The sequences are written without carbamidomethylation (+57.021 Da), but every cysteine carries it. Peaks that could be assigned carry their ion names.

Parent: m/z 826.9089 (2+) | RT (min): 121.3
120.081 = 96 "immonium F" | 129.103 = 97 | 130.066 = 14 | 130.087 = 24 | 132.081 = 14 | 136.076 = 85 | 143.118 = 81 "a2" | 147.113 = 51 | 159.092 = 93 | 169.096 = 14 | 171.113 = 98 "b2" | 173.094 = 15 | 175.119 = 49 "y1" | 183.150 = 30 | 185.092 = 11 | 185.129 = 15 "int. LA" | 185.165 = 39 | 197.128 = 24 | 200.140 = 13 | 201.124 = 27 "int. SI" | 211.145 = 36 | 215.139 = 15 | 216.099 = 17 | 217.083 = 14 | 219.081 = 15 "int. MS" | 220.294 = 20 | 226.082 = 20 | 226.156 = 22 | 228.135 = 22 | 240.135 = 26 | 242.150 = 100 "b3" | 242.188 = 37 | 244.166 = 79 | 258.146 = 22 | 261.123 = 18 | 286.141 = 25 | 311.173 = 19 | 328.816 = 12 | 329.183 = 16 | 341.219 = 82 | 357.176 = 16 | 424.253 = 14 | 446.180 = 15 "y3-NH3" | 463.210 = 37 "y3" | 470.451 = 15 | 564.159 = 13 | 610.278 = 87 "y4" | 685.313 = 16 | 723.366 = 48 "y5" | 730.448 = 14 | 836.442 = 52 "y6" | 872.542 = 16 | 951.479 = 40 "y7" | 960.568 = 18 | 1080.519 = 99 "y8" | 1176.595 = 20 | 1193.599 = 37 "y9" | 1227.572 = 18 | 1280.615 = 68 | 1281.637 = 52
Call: GLAMSIEDLIFCQR (confident)
Mods: only the fixed ones
Bonds covered: 10 of 13
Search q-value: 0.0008
Neutral mass: 1651.803 Da

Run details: The proteins had been digested by trypsin. Mass spectrometer: Q Exactive. Fragmentation method: HCD.